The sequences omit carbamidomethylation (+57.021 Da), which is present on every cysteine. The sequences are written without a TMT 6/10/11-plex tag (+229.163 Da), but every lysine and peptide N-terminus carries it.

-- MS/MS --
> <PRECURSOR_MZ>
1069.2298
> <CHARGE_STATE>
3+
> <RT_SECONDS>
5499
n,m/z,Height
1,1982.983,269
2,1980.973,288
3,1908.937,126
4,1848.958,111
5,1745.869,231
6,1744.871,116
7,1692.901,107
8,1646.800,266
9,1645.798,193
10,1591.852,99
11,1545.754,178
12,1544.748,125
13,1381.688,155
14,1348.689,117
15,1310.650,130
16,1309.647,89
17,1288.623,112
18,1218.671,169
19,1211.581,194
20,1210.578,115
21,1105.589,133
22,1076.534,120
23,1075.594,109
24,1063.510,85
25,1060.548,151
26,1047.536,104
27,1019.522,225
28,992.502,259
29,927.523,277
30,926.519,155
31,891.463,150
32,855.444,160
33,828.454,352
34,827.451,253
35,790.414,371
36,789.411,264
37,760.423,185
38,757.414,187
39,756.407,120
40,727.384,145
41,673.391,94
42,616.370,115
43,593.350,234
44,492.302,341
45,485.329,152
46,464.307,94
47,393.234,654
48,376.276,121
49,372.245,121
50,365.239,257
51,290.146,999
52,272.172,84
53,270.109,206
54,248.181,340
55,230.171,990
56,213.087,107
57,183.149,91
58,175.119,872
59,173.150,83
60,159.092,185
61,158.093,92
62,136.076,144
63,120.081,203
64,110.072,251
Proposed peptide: AALMGSMQGPDLLTSWVLLHQAGQAQPR
Confidence in the match: 0.99
Calculated monoisotopic mass: 3204.6739 Da | Precursor mass error: -2.0 ppm | Intensity explained: 35% | Bond coverage: 16 of 27 | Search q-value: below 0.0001 | Protein: Glutamate--tRNA ligase (gltX, Q8L1E5) | Residues: 444-471 | Observed mass: 3204.668 Da
Assignments:
y1	175.119
y2	272.172
y7	727.384
y8	855.444
y9	992.502
y10	1105.589
y11	1218.671
b2	372.245
b3	485.329
b4	616.370
b5	673.391
b6	760.423
b7	891.463
b8	1019.522
b9	1076.534
b11	1288.623
y1-17	158.093
internal-GPD	270.109
immonium H	110.072
immonium W	159.092
tag ion	230.171
Looks chimeric with: YVTYAVFTGDASILDDR, charge 2, m/z 1068.05; its peaks: y2 290.146, b2 492.302, b3 593.350, y7 789.411, b5 827.451, b6 926.519

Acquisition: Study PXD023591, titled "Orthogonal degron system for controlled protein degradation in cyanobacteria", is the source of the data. Sample organism: Synechococcus elongatus PCC 7942 = FACHB-805. Conditions of this sample: strain: PCC 7942; method: TMT labelling, nanoLC-MS/MS Q Exactive HF-X, HCD DDA; mixed conditions: uninduced, 2 h induced, 4 h induced degron system (3 replicates each). The protease here was trypsin.